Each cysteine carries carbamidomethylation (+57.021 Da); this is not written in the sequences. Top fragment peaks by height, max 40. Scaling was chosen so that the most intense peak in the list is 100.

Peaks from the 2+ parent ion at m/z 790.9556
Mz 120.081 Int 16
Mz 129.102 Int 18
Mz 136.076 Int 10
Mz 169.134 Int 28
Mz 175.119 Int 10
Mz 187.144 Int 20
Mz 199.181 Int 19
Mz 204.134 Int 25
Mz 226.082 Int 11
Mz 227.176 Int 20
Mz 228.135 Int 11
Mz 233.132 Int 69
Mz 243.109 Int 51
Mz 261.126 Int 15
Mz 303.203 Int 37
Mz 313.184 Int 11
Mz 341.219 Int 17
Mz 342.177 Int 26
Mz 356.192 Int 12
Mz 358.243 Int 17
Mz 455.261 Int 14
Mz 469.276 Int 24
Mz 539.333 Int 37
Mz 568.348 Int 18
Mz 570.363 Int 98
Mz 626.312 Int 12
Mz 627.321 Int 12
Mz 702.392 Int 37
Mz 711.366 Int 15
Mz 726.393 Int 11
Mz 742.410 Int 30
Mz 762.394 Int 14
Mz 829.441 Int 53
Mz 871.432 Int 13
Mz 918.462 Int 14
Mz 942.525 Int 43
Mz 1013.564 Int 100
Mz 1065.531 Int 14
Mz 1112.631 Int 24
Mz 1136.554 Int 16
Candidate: LLNQVALSGDPAVVGK
Estimated confidence: secure
PTMs: none
Molecular formula: C70H121N19O22
Share of listed intensity explained: 61%
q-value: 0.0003
From protein: TATA-binding protein interacting (TIP20) domain-containing protein (SMACR_07972, A0A8S8ZMD9)
Observed mass: 1579.897 Da
Stretches of unproven order: G9-D10, P11-V13, G15-K16
Ions assigned:
- y1-H2O+, 129.102
- a2+, 199.181
- y2+, 204.134
- b2+, 227.176
- int(LN), 228.135
- int(NQ), 243.109
- y3+, 303.203
- b3+, 341.219
- int(NQV), 342.177
- int(LNQ), 356.192
- int(LNQV), 455.261
- b4+, 469.276
- b5+, 568.348
- y6+, 570.363
- y8+, 742.410
- y9+, 829.441
- y10+, 942.525
- y11+, 1013.564
- y12+, 1112.631

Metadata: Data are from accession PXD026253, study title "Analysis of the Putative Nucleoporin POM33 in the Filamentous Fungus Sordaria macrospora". The biological source of the sample is Sordaria macrospora. The sample: material: mycelium; medium: biomalt maize medium (BMM), liquid; time: 3 days growth; extract: anti-TagRFP-T pulldown, in-gel tryptic digest. Enzyme used for proteolysis: trypsin. The peptides were measured on Q Exactive HF. The software merged each recognised isotope cluster into one peak at charge 1.